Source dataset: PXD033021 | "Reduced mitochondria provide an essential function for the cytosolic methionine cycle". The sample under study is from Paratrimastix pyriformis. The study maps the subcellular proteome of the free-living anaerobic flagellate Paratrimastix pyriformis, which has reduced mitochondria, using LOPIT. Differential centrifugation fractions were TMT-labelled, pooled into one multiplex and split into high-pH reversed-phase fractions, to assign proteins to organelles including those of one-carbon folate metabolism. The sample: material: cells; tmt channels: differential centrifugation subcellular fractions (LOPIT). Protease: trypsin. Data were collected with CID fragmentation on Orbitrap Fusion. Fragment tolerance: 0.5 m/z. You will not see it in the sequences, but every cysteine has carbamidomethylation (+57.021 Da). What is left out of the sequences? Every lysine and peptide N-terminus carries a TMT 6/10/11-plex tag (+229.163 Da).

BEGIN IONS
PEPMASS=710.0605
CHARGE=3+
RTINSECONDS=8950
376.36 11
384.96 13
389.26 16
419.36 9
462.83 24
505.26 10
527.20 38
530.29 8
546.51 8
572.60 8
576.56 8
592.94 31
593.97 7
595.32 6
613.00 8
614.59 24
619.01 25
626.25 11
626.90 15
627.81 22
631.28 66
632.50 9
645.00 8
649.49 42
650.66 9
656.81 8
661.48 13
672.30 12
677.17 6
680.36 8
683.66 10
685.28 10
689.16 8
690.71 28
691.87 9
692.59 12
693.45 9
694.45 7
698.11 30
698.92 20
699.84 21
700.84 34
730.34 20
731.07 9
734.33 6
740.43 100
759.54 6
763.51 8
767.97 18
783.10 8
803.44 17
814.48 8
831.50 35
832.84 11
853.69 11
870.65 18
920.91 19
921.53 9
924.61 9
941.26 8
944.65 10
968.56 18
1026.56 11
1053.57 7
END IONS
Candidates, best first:
- APVGDALAEMLTVNQTLR	0.99
PTMs: only the fixed ones; Chemical formula: C89[13C]4H159N24[15N]O29S; Theoretical neutral mass: 2127.1561 Da; Error: +1.7 ppm; Intensity explained: 44%; Bonds covered: 9 of 17; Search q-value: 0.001; Source protein: 18S rRNA biogenesis protein (PAPYR_6717, A0ABQ8UEM5); Position in protein: 733-750; Organism: Paratrimastix pyriformis
Matched peaks: 389.26: y3+ | 631.28: y5+ | 831.50: y7+ | 944.65: y8+ | 740.43: b6+ | 924.61: b8+ | 1053.57: b9+ | 527.20: b9++ | 592.94: b10++ | 649.49: b11++ | 699.84: b12++ | 870.65: b15++ | 920.91: b16++ | 814.48: y7-NH3+ | 968.56: b17-H2O++ | 730.34: y6+ or y13++